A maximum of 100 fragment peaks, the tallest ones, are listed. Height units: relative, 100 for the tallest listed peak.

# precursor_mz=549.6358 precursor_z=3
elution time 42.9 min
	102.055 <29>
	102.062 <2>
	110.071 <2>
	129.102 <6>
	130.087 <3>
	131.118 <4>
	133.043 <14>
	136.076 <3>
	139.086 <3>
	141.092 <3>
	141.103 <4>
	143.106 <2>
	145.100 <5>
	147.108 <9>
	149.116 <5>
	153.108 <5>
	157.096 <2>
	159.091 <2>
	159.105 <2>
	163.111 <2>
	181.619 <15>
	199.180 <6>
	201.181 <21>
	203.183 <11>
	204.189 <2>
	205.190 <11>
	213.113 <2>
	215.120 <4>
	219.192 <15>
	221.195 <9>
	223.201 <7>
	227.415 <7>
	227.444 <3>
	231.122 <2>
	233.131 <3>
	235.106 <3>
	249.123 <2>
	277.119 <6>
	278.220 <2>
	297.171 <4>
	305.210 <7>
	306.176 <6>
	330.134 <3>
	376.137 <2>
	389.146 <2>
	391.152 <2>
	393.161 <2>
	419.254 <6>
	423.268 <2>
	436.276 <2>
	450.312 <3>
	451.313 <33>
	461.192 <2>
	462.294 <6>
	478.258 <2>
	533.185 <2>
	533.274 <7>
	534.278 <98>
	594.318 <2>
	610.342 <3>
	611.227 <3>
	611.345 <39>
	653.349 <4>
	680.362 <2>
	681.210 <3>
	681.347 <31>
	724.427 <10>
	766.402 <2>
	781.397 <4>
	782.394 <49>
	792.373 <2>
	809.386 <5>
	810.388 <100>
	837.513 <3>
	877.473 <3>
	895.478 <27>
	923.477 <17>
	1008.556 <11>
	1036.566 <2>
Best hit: [iTRAQ8plex]-GD[Carbamidomethyl]FELLC[Carbamidomethyl]K[iTRAQ8plex]
Posterior probability: 50%
Competing matches: -
Peaks accounted for: b4 at 810.388 | b2 at 534.278 | a4 at 782.394 | y2 at 611.345 | y1 at 451.313 | b3 at 681.347 | Imm-E at 102.055 | a5 at 895.478 | b5 at 923.477 | Imm-C(cam) at 133.043 | a6 at 1008.556 | y3 at 724.427 | cleaved tag at 305.210 | y4²⁺ at 419.254 | y2²⁺ at 306.176 | a3 at 653.349 | y4 at 837.513 | y2-NH3 at 594.318 | b4-H2O at 792.373 | b6 at 1036.566

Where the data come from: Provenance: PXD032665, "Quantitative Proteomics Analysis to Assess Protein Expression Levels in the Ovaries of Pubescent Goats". The sample derives from Capra hircus. The sample: strain: Anhui white goat; material: ovary; itraq mix: prepubertal and pubertal ovaries. The peptides come from proteins digested with trypsin. Acquisition instrument: Q Exactive HF.